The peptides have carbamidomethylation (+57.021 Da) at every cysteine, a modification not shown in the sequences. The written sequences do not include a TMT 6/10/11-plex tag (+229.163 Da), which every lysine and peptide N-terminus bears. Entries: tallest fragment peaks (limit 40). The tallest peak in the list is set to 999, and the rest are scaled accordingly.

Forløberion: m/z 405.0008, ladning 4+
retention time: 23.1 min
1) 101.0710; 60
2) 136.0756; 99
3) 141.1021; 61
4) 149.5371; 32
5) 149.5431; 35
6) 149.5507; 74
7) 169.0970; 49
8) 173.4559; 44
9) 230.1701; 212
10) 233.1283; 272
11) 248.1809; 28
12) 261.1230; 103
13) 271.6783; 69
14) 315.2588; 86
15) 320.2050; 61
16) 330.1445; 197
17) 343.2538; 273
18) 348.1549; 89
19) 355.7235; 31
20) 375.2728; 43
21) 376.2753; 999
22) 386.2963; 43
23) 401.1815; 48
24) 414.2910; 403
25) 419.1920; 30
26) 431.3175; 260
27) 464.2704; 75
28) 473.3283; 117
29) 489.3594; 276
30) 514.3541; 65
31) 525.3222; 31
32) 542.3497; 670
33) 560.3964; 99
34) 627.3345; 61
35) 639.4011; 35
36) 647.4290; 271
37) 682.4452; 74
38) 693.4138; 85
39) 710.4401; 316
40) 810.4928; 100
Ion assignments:
- 376.2753: y1
- 489.3594: y2
- 560.3964: y3
- 647.4290: y4
- 810.4928: y5
- 343.2538: b1
- 414.2910: b2
- 542.3497: b3
- 639.4011: b4
- 710.4401: b5
- 525.3222: b3-NH3
- 693.4138: b5-NH3
- 315.2588: a1
- 386.2963: a2
- 514.3541: a3
- 682.4452: a5
- 141.1021: internal PA-CO
- 169.0970: internal PA
- 233.1283: internal PY-CO
- 261.1230: internal PY
- 330.1445: internal PYS-H2O
- 348.1549: internal PYS
- 419.1920: internal APYS
- 101.0710: imm(Q)
- 136.0756: imm(Y)
- 230.1701: cleaved tag
Likeliest peptide: LAQPAPYSAIK
Match confidence: very strong, 99%
Modifications: only the fixed ones
Molecular formula: C70[13C]8H127N15[15N]2O19
Calculated mass: 1615.9703 Da
Cleavages seen: 10 of 10
Source protein: Glyceraldehyde-3-phosphate dehydrogenase, testis-specific (GAPDHS, O14556)
Taxon: Homo sapiens
Measured neutral mass: 1615.974 Da

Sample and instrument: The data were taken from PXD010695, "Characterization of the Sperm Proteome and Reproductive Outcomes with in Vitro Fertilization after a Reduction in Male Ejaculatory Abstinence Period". The sample under study is from Homo sapiens. Experimental condition: material: sperm from semen; clinical group: normal. The digest was prepared with trypsin. Acquisition details: instrument Orbitrap Fusion, fragmentation HCD.